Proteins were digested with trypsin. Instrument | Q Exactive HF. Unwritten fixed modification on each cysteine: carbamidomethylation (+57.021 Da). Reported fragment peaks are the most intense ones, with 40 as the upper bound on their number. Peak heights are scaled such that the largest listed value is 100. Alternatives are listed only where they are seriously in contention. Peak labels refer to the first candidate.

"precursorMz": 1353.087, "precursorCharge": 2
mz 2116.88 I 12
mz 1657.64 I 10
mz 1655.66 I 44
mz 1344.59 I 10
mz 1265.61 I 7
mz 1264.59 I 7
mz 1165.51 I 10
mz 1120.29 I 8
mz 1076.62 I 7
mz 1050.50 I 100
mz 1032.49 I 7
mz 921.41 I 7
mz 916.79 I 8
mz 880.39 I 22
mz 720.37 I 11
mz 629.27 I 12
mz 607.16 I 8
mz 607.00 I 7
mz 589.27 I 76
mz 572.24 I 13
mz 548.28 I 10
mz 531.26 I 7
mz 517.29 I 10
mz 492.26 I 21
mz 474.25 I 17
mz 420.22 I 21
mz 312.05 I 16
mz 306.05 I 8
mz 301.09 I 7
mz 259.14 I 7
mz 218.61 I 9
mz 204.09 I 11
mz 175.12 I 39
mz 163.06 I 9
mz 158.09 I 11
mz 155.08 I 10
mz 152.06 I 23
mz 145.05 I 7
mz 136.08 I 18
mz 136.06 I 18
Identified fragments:
1050.50  y10
589.27  b5
1655.66  b16
175.12  y1
880.39  y8
420.22  y4
136.08  imm. Y
474.25  b4
572.24  b5-NH3
2116.88  y21
629.27  b6-NH3
720.37  y7
158.09  y1-NH3
155.08  b2
1344.59  precursor-NH3^2+
1165.51  y11
548.28  y5
531.26  y5-NH3
1264.59  y12
921.41  b9
1032.49  y10-H2O
259.14  y2-NH3
Best candidate: [+26.0157]-AGYRDGFGASGSCEVDAVCATQSGTR
Certainty: low